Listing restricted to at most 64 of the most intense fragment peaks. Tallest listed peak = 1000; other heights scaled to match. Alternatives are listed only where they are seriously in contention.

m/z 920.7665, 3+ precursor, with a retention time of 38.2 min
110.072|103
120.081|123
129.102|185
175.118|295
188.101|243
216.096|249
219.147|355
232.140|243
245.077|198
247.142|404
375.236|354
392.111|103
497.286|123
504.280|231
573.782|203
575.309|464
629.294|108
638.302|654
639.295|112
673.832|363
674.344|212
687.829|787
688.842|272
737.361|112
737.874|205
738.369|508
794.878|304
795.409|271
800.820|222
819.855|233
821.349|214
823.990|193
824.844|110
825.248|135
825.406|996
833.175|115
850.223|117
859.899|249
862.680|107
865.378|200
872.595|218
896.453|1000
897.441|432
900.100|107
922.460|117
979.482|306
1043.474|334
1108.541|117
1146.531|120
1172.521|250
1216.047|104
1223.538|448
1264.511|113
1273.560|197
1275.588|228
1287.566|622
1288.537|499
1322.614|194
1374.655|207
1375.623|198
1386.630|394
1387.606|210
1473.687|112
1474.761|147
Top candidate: VFIHKDQYDEVVDEM[Oxidation]ASYAESLR
Confidence in the match: firm
Modifications: oxidation on M15
Monoisotopic mass: 2759.2749 Da
Precursor error: +1.0 ppm
Intensity explained: 59%
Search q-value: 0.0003
Order not fixed by the main ion series: V1-F2, I3-H4, K5-Y8, S21-L22
Matched peaks: 175.118 y(1) | 375.236 y(3) | 504.280 y(4) | 575.309 y(5) | 738.369 y(6) | 825.406 y(7) | 896.453 y(8) | 1043.474 y(9) | 1172.521 y(10) | 1287.566 y(11) | 1386.630 y(12) | 865.378 y(15)++ | 247.142 b(2) | 497.286 b(4) | 1146.531 b(9) | 573.782 b(9)++ | 1275.588 b(10) | 638.302 b(10)++ | 1374.655 b(11) | 687.829 b(11)++ | 737.361 b(12)++ | 794.878 b(13)++ | 979.482 y(9)-CH4SO | 1322.614 y(22)-NH3++ | 629.294 b(10)-H2O++ | 219.147 a(2) | 245.077 int(DE) | 392.111 int(DEM[Oxidation]) | 110.072 imm H | 120.081 imm F

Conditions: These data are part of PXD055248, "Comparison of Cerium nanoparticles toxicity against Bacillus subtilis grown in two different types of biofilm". Species of origin: Bacillus subtilis. The study compares the proteome of Bacillus subtilis grown in two biofilm modes, pellicle biofilm and swarming, and the bacterial response to cerium oxide and SiO2 nanoparticles at high and low concentrations in each mode. Shotgun proteomics was used to find differences linked to growth mode, such as sporulation, and to nanoparticle exposure, such as iron homeostasis. Experimental condition: strain: NCIB3610. For digestion, trypsin was used. Recorded on Q Exactive.